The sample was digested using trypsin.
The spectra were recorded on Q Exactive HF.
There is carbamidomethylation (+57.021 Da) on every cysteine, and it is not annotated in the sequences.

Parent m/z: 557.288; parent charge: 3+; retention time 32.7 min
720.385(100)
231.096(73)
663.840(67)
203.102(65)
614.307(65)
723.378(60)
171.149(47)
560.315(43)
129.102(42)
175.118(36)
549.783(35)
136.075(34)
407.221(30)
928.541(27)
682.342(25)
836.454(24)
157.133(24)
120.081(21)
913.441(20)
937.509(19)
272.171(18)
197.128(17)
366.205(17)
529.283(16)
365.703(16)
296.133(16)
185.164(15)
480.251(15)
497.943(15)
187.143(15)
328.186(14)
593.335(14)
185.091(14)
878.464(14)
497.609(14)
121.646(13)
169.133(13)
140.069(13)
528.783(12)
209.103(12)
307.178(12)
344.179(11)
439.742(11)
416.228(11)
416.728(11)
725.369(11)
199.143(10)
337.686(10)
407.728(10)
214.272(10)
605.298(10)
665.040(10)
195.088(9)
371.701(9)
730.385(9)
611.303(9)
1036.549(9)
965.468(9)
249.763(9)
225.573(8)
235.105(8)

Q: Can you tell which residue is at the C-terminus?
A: Arginine, i.e. R.

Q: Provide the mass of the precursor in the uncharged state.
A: By the relation M = (m/z − 1.00728) × 3, M is 1668.842 Da.

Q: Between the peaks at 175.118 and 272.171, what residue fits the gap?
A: Observed 97.053, residue mass 97.053, matched to proline (P).

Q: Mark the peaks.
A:
- 175.12: y1 +R
- 272.17: y2 +P
- 307.18: y5^2 +GQR
- 371.70: y6^2 +E
- 549.78: y9^2 +NLE
- 614.31: y10^2 +E
- 663.84: y11^2 +V
- 720.39: y12^2 +L
- 231.10: b2 +TE
- 344.18: b3 +L
- 725.37: y6-NH3
- 605.30: y10-H2O^2
- 203.10: a2

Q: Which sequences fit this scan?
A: TELVENLEEGQRPR
Probability: 99%
Could also be: nothing close
Another precursor seems to contribute: TGHALLHTLYGQSLR, 3+, precursor 556.30. Ions: b3 296.13, y5 560.32, b6 593.34, y6 723.38, y7 836.45, y8 937.51